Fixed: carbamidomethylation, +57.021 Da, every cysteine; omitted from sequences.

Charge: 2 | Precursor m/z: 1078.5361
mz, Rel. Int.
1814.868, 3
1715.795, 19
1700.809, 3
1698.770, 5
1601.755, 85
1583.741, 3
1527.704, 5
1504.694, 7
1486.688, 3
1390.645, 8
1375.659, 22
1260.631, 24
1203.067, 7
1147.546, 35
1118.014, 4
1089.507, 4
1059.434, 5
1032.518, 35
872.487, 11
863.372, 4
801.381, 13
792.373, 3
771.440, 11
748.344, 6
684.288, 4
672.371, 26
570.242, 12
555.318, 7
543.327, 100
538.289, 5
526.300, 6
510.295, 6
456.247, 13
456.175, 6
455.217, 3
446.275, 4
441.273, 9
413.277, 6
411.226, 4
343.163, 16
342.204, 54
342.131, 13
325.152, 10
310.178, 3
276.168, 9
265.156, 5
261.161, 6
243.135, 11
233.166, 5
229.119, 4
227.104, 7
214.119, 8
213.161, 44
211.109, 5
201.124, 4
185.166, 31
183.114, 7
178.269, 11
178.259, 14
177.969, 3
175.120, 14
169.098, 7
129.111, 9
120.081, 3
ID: VLEVNPEDLDCTVEPGITR (confidence 99%)
Formula: C91H150N24O34S; Monoisotopic mass: 2155.0467 Da; Intensity explained: 85%; Protein match: D-lactate dehydrogenase (cytochrome) (dld, Q2K6G3); Species: Rhizobium etli; Stretches of unproven order: V1-L2, G16-I17
Assigned peaks: y1 (175.120); internal TV-H2O (183.114); a2 (185.166); internal TV (201.124); internal EV-H2O (211.109); b2 (213.161); internal VN (214.119); internal PE (227.104); internal EV (229.119); internal LE (243.135); y2 (276.168); internal EVN-H2O (325.152); internal PED (342.131); b3 (342.204); internal EVN (343.163); a4 (413.277); b4 (441.273); y4 (446.275); internal PEDL (455.217); internal NPED (456.175); internal LEVN (456.247); y5-NH3 (526.300); b5-NH3 (538.289); y5 (543.327); b5 (555.318); internal PEDLD (570.242); y6 (672.371); y7 (771.440); y14-H2O(2+) (792.373); y14(2+) (801.381); y8 (872.487); y9 (1032.518); y10 (1147.546); y11 (1260.631); y12 (1375.659); y13-H2O (1486.688); y13 (1504.694); y14-H2O (1583.741); y14 (1601.755); y15-NH3 (1698.770); y15 (1715.795); y16 (1814.868)

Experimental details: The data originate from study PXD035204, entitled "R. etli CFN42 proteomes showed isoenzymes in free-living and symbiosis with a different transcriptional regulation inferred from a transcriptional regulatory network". The sample derives from Rhizobium etli CFN 42. Recorded for this sample: strain: CFN42; material: bacteroids from root nodules; setting: symbiosis with Phaseolus vulgaris; time: 18 days post-inoculation. Proteins were digested with trypsin. MS instrument: LTQ | fragmentation: HCD.